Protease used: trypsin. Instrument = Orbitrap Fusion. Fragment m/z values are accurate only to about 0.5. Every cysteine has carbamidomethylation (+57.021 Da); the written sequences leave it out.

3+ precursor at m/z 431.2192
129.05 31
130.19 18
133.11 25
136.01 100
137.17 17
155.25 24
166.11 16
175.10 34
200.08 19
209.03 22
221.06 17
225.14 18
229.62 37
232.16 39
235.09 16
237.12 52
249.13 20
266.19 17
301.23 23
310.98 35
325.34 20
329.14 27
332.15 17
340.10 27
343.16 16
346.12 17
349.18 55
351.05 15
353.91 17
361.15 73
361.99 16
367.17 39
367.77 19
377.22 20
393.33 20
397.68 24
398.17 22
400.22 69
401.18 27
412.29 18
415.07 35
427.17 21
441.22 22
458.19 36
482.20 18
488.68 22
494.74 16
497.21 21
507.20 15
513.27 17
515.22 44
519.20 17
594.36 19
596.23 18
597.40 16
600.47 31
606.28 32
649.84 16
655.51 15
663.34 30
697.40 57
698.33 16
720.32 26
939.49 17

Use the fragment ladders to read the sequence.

The neutral mass of the precursor (m/z 431.2192, 3+) is 1290.636 Da.

y fragments, read from the C-terminus, starting with one water and one proton (19.018):
y1 175.10: +156.08 = R
y2 232.16: +57.06 = G
y3 361.15: +128.99 = E
y4 458.19: +97.04 = P
y5 515.22: +57.03 = G
From the end of the y ladder to the whole peptide (MH+): 776.42 = a gap (residues unknown)

b ions in order from the N-terminus, measured from a proton (1.007):
b2 237.12: +236.11 = a gap, perhaps H + V
b3 400.22: +163.10 = Y
b4 513.27: +113.05 = L/I

The complement of y 515.22 lies 264.16 from b 513.27: a gap, perhaps T + Y

Sequence with mass gaps: [gap 236.11]YL[gap 264.16]GPEGR. Each L may be isoleucine.

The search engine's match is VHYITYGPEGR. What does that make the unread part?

The gap of 236.11 is VH, calculated 236.127.
The gap of 264.16 is TY, calculated 264.111.
Total: 1290.636 Da calculated, 1290.636 Da from the precursor.

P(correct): 0.99
Annotation: 136.01 imm. Y, 361.15 y(3), 400.22 b(3), 237.12 b(2), 515.22 y(5), 232.16 y(2), 229.62 y(4)^2, 458.19 y(4), 175.10 y(1), 340.10 y(6)^2, 441.22 y(4)-NH3, 209.03 a(2), 513.27 b(4), 343.16 y(3)-H2O, 361.99 y(3)+i